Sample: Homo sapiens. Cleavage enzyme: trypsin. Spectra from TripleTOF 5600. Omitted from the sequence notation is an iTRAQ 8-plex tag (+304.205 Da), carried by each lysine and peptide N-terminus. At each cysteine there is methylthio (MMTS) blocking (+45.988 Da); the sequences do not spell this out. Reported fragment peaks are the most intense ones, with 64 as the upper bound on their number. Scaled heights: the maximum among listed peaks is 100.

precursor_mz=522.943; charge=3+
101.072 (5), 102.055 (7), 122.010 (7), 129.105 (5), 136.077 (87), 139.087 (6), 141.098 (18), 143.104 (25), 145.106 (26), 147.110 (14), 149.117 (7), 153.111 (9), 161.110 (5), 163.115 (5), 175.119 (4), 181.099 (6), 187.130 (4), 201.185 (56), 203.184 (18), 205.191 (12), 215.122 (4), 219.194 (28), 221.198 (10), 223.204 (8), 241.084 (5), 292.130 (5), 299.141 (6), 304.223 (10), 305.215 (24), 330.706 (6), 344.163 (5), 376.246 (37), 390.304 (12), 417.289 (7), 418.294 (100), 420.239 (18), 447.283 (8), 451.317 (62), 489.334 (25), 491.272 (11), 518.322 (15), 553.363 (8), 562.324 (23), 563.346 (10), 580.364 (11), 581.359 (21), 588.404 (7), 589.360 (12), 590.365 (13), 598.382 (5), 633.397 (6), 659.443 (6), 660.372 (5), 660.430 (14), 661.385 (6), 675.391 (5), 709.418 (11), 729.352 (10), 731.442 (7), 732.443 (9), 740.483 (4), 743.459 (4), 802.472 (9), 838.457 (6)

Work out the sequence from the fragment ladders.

The 3+ precursor at m/z 522.943 corresponds to a neutral mass of 1565.807 Da.

The y ladder begins at 19.018 (water plus a proton) and is read from the C-terminus:
y1 451.317: +432.299 = K(+304.21)
y2 580.364: +129.047 = E
y3 729.352: +148.988 = C(+45.99)
From: last y ion; to: whole peptide (MH+); difference: 837.46 = an unassigned stretch

b ladder (N-terminus first), start = proton (1.007):
b1 418.294: +417.287 = L/I with the terminal +304.21
b2 581.359: +163.065 = Y
b3 709.418: +128.059 = Q
b4 838.457: +129.039 = E
MH+ - H2O - last b ion: 710.35 = an unassigned stretch

The peptide matched here is LYQECEK; its mass is calculated as 1565.804 Da. The ladders do not distinguish L from I.

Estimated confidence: 0.98
Peak annotations: imm. E (102.055); imm. Y (136.077); a1+ (390.304); b1+ (418.294); y1+ (451.317); a2+ (553.363); b2-H2O+ (563.346); y2+ (580.364); b2+ (581.359); b3+ (709.418); y3+ (729.352); b4+ (838.457)